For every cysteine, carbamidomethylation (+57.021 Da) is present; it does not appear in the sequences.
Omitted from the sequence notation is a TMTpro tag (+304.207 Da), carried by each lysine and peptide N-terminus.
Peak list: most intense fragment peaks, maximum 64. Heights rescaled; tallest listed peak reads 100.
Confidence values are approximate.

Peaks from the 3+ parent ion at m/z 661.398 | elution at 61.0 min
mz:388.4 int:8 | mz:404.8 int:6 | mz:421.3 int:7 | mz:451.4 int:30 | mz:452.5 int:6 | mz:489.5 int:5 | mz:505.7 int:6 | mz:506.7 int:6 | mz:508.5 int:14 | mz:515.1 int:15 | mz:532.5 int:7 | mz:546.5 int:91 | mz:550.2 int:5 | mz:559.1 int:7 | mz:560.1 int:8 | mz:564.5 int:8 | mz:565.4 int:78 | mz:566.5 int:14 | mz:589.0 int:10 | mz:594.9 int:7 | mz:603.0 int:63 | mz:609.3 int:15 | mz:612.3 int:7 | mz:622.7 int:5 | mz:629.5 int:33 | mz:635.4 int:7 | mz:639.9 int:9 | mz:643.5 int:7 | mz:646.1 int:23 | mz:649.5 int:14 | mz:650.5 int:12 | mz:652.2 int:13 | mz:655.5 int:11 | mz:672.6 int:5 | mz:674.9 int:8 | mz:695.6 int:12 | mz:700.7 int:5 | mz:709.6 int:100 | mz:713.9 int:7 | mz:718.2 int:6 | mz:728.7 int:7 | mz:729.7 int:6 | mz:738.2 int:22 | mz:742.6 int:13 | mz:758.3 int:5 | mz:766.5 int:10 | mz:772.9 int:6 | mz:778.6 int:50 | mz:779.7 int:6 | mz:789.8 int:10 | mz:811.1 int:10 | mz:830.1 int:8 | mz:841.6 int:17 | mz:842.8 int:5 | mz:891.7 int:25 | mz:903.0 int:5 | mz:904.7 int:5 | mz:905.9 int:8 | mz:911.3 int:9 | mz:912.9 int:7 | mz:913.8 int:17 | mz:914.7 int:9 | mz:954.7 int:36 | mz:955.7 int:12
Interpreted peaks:
451.4	y1 +K
508.5	y2 +G
565.4	y3 +G
778.6	y5 +NV
891.7	y6 +L
515.1	y7^2 +H
811.1	y13^2
742.6	b5
841.6	b6 +V
954.7	b7 +I
546.5	b8^2 +H
603.0	b9^2 +L
709.6	b11^2 +NV
738.2	b12^2 +G
766.5	b13^2 +G
655.5	precursor-H2O^3
452.5	y1+i
566.5	y3+i
779.7	y5+i
842.8	b6+i
955.7	b7+i
Leading candidate: GPPGEVIHLNVGGK 99%
PTMs: only the fixed ones; Formula: C77[13C]14H150N20[15N]4O24; Calculated mass: 1981.1606 Da; Bonds covered: 9 of 13; Species: Homo sapiens; Precursor neutral mass: 1981.172 Da; Order not fixed by the main ion series: P2-E5, N10-V11

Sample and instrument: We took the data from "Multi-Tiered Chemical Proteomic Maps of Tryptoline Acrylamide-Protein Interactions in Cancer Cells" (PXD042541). Origin (species): Homo sapiens. Recorded for this sample: strain: Ramos; material: cells. Digestion was done with trypsin. Fragmentation = CID. Fragment masses are of low resolution, good to about 0.5 m/z.